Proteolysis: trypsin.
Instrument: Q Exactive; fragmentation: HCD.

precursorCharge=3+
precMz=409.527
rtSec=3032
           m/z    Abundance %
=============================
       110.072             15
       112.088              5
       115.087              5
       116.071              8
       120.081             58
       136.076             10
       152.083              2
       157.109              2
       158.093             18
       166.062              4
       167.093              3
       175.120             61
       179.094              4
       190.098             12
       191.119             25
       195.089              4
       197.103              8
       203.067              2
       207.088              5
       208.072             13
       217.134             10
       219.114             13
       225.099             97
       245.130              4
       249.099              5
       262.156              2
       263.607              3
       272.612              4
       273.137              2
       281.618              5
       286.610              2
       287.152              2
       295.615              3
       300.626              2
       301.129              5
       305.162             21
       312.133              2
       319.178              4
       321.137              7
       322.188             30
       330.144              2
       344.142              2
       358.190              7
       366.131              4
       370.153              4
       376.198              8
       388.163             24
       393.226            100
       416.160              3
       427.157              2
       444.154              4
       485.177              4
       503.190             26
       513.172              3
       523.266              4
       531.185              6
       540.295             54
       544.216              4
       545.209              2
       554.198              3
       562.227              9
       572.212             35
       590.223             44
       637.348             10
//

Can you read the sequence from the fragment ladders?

A neutral mass of 1225.559 Da follows from the precursor at m/z 409.527 with charge 3+.

y ions read from the C-terminal end; the starting point is water plus a proton (19.018):
y1 175.120: +156.102 = R
y2 322.188: +147.068 = F
y3 393.226: +71.038 = A
y4 540.295: +147.069 = F
y5 637.348: +97.053 = P
Between the last y ion and the whole peptide (MH+): 589.22 = an open gap

b ions read from the N-terminal end; the starting point is a proton (1.007):
b2 225.099: +224.092 = possibly H + S
b3 388.163: +163.064 = Y
b4 503.190: +115.027 = D
b5 590.223: +87.033 = S

So far the sequence reads {224.092}YDSPFAFR, with masses in place of the unread parts.

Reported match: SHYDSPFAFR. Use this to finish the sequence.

SH accounts for the 224.092 gap (calc. 224.091).
Whole peptide: calculated 1225.552 Da, measured 1225.559.

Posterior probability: 0.99
Ions assigned: imm(H) = 110.072; imm(R-NH3) = 112.088; imm(F) = 120.081; imm(Y) = 136.076; y1-H2O = 157.109; y1-NH3 = 158.093; y1 = 175.120; internal FA-CO = 191.119; a2 = 197.103; internal DS = 203.067; b2-H2O = 207.088; internal PF-CO = 217.134; internal FA = 219.114; b2 = 225.099; internal PF = 245.130; internal HY-CO = 273.137; b5-H2O²⁺ = 286.610; b5²⁺ = 295.615; internal HY = 301.129; y2-NH3 = 305.162; y5²⁺ = 319.178; y2 = 322.188; b6²⁺ = 344.142; internal YDS = 366.131; b3-H2O = 370.153; y3-NH3 = 376.198; b3 = 388.163; y3 = 393.226; internal HYD = 416.160; b4-H2O = 485.177; b4 = 503.190; y4-NH3 = 523.266; y4 = 540.295; a5 = 562.227; b5-H2O = 572.212; b5 = 590.223; y5 = 637.348